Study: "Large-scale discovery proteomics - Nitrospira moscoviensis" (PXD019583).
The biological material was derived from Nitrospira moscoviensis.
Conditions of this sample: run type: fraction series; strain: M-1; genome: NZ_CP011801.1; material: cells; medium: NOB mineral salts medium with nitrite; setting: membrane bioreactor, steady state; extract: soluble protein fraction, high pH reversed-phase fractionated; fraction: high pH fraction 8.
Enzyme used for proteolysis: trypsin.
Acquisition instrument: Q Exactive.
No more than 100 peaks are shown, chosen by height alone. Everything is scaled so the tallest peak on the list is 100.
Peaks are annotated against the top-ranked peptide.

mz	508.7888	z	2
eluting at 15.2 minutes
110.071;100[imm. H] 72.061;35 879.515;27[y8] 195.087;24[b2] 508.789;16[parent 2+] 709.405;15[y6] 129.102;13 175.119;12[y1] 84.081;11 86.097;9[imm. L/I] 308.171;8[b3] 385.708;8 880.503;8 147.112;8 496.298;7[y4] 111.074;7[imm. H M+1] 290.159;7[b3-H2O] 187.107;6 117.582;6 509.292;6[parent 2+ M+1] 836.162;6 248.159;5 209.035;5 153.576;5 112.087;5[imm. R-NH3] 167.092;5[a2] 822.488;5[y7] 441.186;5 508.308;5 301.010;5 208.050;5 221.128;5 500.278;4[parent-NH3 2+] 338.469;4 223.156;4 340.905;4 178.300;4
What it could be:
* HGINVAHIR	99%
Chemical formula: C44H73N17O11
Calculated monoisotopic mass: 1015.5675 Da
Error: -4.4 ppm
Matched intensity: 62%
Organism: Nitrospira moscoviensis